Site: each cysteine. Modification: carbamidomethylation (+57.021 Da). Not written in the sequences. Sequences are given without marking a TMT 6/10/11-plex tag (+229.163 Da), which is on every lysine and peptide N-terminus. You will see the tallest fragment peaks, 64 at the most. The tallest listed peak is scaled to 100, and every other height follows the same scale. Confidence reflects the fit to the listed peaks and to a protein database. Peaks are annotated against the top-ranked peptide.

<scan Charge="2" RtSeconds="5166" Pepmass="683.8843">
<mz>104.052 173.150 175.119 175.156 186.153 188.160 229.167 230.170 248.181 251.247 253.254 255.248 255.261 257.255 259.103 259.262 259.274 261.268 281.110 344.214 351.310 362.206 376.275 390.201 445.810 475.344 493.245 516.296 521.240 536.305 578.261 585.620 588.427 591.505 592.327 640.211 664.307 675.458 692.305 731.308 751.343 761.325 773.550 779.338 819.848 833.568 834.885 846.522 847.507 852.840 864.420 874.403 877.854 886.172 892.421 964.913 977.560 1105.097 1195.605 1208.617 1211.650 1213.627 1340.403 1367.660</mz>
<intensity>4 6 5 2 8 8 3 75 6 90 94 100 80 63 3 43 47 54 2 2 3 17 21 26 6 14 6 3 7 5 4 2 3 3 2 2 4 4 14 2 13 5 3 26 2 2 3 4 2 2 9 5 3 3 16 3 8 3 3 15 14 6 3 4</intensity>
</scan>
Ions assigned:
376.275,y1 +K
475.344,y2 +V
588.427,y3 +I
675.458,y4 +S
846.522,y6 +GN
977.560,y7 +M
390.201,b1 +C
521.240,b2 +M
578.261,b3 +G
692.305,b4 +N
779.338,b5 +S
892.421,b6 +I
761.325,b5-18
874.403,b6-18
362.206,a1
493.245,a2
664.307,a4
751.343,a5
864.420,a6
104.052,immonium M
230.170,whole tag
Likeliest peptide: CMGNSIVK, 99%
Theoretical neutral mass: 1365.7514 Da | Mass error: +1.9 ppm | Cleavages seen: 7 of 7 | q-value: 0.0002 | Taxon: Mytilus galloprovincialis | Residues whose order the peaks leave open: none

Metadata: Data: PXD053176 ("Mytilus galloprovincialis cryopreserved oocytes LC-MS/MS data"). The sample was obtained from Mytilus galloprovincialis. Recorded for this sample: material: oocytes; multiplexed conditions: seawater control, DMSO 1.5 M, ethylene glycol 1.5 M, each cryoprotectant with flash freezing or monitored slow freezing; fraction: 6. Cleaved with trypsin. MS used: LTQ Orbitrap Elite.